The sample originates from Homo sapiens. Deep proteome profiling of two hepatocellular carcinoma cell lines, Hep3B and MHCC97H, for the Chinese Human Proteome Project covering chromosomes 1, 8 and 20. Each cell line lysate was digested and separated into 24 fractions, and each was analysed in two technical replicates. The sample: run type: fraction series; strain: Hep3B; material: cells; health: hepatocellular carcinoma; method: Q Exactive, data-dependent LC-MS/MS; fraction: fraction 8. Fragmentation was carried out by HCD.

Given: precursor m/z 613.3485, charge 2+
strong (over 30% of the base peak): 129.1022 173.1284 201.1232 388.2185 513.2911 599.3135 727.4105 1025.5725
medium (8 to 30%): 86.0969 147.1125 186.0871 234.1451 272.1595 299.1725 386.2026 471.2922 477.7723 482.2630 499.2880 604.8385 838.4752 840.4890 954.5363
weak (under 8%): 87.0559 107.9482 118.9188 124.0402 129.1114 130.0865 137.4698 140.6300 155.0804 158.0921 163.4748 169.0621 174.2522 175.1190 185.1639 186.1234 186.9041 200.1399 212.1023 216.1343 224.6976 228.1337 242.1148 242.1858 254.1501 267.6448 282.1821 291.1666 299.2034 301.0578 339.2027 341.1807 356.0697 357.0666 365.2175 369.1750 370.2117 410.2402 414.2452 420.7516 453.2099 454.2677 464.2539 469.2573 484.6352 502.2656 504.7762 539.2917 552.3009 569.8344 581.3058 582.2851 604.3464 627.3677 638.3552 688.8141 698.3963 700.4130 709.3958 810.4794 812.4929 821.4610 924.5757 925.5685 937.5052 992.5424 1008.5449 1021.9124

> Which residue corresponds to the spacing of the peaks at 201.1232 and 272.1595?
gap=71.0363; residue=alanine (A); residue mass=71.0371

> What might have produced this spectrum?
SLANLKPNPGSK
Reliability: 0.99

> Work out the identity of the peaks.
imm. L/I: 86.0969
imm. N: 87.0559
y1-H2O+: 129.1022
y1-NH3+: 130.0865
y1+: 147.1125
int(PG): 155.0804
int(AN-CO): 158.0921
a2+: 173.1284
int(AN): 186.0871
int(NL-CO): 200.1399
b2+: 201.1232
int(PN): 212.1023
y2-H2O+: 216.1343
int(NL): 228.1337
y2+: 234.1451
int(PGS): 242.1148
int(LK): 242.1858
b3-H2O+: 254.1501
b3+: 272.1595
y3+: 291.1666
int(LAN): 299.1725
b4-NH3+: 369.1750
y4-H2O+: 370.2117
b4+: 386.2026
y4+: 388.2185
y8++: 420.7516
int(PNPGS): 453.2099
y9-NH3++: 469.2573
a5+: 471.2922
y9++: 477.7723
b5-NH3+: 482.2630
b5+: 499.2880
y5+: 502.2656
y10-NH3++: 504.7762
y10++: 513.2911
y11++: 569.8344
y6-H2O+: 581.3058
y6-NH3+: 582.2851
y6+: 599.3135
p-H2O++: 604.3464
p-NH3++: 604.8385
y7-H2O+: 709.3958
y7+: 727.4105
a8+: 810.4794
b8+: 838.4752
y8+: 840.4890
y9-NH3+: 937.5052
y9+: 954.5363
b10+: 992.5424
y10-NH3+: 1008.5449
y10+: 1025.5725

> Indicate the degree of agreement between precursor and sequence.
The calculated m/z comes out at 613.3486, for an error of -0.2 ppm.

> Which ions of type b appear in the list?
b2, b3, b4, b5, b8 and b10.